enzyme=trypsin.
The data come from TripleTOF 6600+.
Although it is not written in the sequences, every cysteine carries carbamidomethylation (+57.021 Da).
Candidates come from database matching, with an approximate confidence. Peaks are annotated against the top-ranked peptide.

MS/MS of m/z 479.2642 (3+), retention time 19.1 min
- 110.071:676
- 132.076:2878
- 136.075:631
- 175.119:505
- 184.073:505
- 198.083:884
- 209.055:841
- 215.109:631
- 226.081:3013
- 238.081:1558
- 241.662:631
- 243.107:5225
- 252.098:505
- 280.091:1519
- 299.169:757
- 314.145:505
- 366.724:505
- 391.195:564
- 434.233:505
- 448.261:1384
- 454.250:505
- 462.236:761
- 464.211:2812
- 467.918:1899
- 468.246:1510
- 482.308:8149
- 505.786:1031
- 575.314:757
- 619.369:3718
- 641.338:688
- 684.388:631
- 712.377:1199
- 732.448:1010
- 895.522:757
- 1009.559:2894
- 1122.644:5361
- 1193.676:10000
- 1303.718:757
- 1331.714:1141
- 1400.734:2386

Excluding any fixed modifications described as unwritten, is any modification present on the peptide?
No modification to report.

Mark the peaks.
175.119 (y1+); 482.308 (y4+); 241.662 (y4++); 619.369 (y5+); 732.448 (y6+); 366.724 (y6++); 895.522 (y7+); 448.261 (y7++); 1009.559 (y8+); 1122.644 (y9+); 1193.676 (y10+); 243.107 (b2+); 314.145 (b3+); 226.081 (b2-NH3+); 299.169 (int ALN); 391.195 (int LNY); 462.236 (int ALNY); 110.071 (Imm-H); 136.075 (Imm-Y)

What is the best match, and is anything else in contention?
NQALNYLHPPLR [very high]

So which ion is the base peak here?
mz=1193.676; ion=y10+; description=the last 10 residues (ALNYLHPPLR), charge 1+

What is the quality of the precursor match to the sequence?
Calculated m/z: 479.2650; error: -1.7 ppm.